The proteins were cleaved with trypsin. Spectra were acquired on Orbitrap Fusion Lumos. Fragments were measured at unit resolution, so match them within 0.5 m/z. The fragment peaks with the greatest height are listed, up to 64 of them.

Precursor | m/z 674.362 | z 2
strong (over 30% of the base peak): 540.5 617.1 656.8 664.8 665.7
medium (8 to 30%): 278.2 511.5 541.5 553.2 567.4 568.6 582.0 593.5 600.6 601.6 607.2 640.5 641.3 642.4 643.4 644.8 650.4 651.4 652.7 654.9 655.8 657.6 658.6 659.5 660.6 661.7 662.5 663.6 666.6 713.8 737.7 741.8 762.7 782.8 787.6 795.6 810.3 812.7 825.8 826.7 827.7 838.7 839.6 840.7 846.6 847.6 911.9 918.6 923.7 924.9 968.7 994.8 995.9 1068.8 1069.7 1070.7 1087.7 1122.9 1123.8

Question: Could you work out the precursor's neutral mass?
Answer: From (m/z − 1.00728) × 2 we get 1346.709 Da.

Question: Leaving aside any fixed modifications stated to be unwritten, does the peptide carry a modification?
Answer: No reportable modification.

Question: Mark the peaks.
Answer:
* 567.4 = y5+
* 795.6 = y7+ +EV
* 923.7 = y8+ +Q
* 994.8 = y9+ +A
* 1122.9 = y10+ +Q
* 918.6 = b8+
* 617.1 = y11-H2O++
* 553.2 = b5+ or y10-H2O++
* 665.7 = parent-H2O++
* 995.9 = y9+ isotope
* 1123.8 = y10+ isotope

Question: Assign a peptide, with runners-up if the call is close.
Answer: PQQAQEVHAAIR (99%)

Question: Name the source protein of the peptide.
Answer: Triosephosphate isomerase (SELMODRAFT_447410, D8SZK9), residues 184 to 195 (shared; other genes: 1).